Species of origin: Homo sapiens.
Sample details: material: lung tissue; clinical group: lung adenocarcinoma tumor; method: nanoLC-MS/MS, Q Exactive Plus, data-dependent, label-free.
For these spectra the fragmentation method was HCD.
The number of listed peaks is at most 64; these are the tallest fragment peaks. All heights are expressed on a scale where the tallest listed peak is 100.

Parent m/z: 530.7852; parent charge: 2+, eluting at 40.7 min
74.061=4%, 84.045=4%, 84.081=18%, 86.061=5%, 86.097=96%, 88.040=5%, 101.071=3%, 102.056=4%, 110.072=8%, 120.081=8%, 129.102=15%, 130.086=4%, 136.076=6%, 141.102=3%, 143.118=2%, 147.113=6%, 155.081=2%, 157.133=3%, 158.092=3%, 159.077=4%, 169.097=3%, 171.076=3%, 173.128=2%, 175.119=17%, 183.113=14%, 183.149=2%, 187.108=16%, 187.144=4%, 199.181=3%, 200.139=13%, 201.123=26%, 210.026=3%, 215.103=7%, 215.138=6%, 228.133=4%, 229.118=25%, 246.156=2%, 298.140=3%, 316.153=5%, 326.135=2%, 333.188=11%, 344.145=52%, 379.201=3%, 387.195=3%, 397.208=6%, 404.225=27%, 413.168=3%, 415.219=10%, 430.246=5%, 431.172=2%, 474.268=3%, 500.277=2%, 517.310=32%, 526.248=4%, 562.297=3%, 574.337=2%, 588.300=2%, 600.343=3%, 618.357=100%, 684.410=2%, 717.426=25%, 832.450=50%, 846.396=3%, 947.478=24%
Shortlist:
  LDDVTLASAR 99%
Mods: none | Monoisotopic mass: 1059.5560 Da | Mass error: -0.2 ppm | Matched intensity: 75% | Species: Homo sapiens | Observed mass: 1059.556 Da
Peak identities: 74.061 -> imm(T), 86.097 -> imm(L/I), 88.040 -> imm(D), 158.092 -> y1-17, 159.077 -> int(AS), 175.119 -> y1, 187.108 -> int(DV-28), 187.144 -> int(TL-28), 201.123 -> a2, 215.103 -> int(DV), 215.138 -> int(TL), 229.118 -> b2, 246.156 -> y2, 316.153 -> a3, 326.135 -> b3-18, 333.188 -> y3, 344.145 -> b3, 387.195 -> y4-17, 404.225 -> y4, 500.277 -> y5-17, 517.310 -> y5, 526.248 -> b5-18, 600.343 -> y6-18, 618.357 -> y6, 717.426 -> y7, 832.450 -> y8, 947.478 -> y9